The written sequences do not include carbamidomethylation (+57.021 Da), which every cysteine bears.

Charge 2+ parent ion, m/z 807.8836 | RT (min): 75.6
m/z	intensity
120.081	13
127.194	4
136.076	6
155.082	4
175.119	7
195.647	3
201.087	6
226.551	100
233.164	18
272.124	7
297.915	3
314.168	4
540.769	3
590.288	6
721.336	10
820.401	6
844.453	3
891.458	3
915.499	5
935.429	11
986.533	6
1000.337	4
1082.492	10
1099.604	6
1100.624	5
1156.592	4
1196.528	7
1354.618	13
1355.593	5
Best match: LFGTNFDVMAESQR, 99%
Modifications: none | Chemical formula: C70H107N19O23S | Monoisotopic mass: 1613.7508 Da | Explained intensity: 35% | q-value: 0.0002 | Measured neutral mass: 1613.753 Da | Stretches of unproven order: L1-F2, G3-T4, A10-Q13
Explained peaks:
175.12 y1
590.29 y5
721.34 y6
820.40 y7
935.43 y8
1082.49 y9
1196.53 y10
1354.62 y12
233.16 a2
120.08 imm F

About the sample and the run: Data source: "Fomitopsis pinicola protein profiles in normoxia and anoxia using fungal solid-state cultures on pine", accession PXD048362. Source organism: Fomitopsis pinicola. Proteins were subjected to digestion with trypsin. These spectra were measured on Orbitrap Exploris 480.